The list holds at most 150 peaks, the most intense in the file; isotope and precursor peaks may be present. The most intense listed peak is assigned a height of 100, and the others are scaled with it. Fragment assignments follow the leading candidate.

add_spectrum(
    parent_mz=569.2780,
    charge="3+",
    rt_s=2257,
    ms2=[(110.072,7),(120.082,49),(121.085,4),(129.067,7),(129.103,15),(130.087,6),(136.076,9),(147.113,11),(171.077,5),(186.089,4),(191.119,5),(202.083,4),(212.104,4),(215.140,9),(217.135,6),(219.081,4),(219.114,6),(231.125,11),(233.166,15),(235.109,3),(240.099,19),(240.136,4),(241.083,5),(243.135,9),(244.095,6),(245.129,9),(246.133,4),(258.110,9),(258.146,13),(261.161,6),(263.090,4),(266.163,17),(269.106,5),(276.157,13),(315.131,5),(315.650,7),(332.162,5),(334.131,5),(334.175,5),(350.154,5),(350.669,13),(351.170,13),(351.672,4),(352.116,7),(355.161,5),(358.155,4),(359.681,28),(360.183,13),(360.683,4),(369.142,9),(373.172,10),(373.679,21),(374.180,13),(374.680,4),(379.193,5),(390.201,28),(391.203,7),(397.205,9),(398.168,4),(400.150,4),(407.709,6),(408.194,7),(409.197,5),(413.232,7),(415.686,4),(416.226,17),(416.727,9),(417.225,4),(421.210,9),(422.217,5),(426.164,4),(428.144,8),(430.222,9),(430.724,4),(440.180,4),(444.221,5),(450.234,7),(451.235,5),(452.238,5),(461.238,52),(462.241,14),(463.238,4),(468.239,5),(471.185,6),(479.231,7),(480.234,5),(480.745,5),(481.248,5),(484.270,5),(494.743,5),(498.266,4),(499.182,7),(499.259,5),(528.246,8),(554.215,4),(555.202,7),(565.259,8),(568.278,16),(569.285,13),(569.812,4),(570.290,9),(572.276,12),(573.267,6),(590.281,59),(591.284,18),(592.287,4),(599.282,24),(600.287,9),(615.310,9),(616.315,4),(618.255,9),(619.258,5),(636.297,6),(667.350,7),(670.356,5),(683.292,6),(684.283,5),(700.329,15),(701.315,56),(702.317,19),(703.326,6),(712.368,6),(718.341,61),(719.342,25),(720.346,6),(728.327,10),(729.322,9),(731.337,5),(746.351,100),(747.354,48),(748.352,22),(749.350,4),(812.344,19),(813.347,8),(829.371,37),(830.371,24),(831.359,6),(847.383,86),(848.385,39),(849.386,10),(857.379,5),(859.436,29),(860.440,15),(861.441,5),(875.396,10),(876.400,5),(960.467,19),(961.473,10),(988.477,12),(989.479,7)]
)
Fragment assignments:
| m/z | ion |
|---|---|
| 147.113 | y1 |
| 276.157 | y2 |
| 390.201 | y3 |
| 461.238 | y4 |
| 231.125 | y4 2+ |
| 590.281 | y5 |
| 718.341 | y6 |
| 847.383 | y7 |
| 960.467 | y8 |
| 266.163 | b2 |
| 397.205 | b3 |
| 528.246 | b4 |
| 599.282 | b5 |
| 746.351 | b6 |
| 373.679 | b6 2+ |
| 859.436 | b7 |
| 430.222 | b7 2+ |
| 988.477 | b8 |
| 494.743 | b8 2+ |
| 129.103 | y1-H2O |
| 130.087 | y1-NH3 |
| 258.146 | y2-H2O |
| 373.172 | y3-NH3 |
| 700.329 | y6-H2O |
| 701.315 | y6-NH3 |
| 350.669 | y6-H2O 2+ |
| 829.371 | y7-H2O |
| 415.686 | y7-NH3 2+ |
| 379.193 | b3-H2O |
| 186.089 | AN internal |
| 191.119 | AF-CO internal |
| 215.140 | IE-CO internal |
| 219.114 | AF internal |
| 233.166 | FI-CO internal |
| 240.099 | EQ-H2O internal |
| 243.135 | IE internal |
| 244.095 | NE internal |
| 258.110 | EQ internal |
| 261.161 | FI internal |
| 263.090 | MM internal |
| 269.106 | HM internal |
| 315.131 | EAN internal |
| 350.154 | MAF internal |
| 400.150 | HMM internal |
| 463.238 | MAFI internal |
| 471.185 | HMMA internal |
| 110.072 | imm(H) |
| 120.082 | imm(F) |
| 121.085 | imm(F) iso1 |
| 374.180 | b6 2+ iso1 |
| 374.680 | b6 2+ iso2 |
| 391.203 | y3 iso1 |
| 430.724 | b7 2+ iso1 |
| 462.241 | y4 iso1 |
| 591.284 | y5 iso1 |
| 592.287 | y5 iso2 |
| 600.287 | b5 iso1 |
| 702.317 | y6-NH3 iso1 |
| 703.326 | y6-NH3 iso2 |
| 719.342 | y6 iso1 |
| 720.346 | y6 iso2 |
| 747.354 | b6 iso1 |
| 748.352 | b6 iso2 |
| 749.350 | b6 iso3 |
| 830.371 | y7-H2O iso1 |
| 848.385 | y7 iso1 |
| 849.386 | y7 iso2 |
| 860.440 | b7 iso1 |
| 861.441 | b7 iso2 |
| 961.473 | y8 iso1 |
| 989.479 | b8 iso1 |
Peptide: KHMMAFIEQEANEK
Probability correct: 99%
Close rivals: none
PTMs: none | Monoisotopic mass: 1704.7964 Da | Precursor error: +9.3 ppm | Precursor neutral mass: 1704.812 Da | Residues the ladder does not order: K1-H2

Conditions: Sample: Homo sapiens. How were the ions fragmented? By HCD.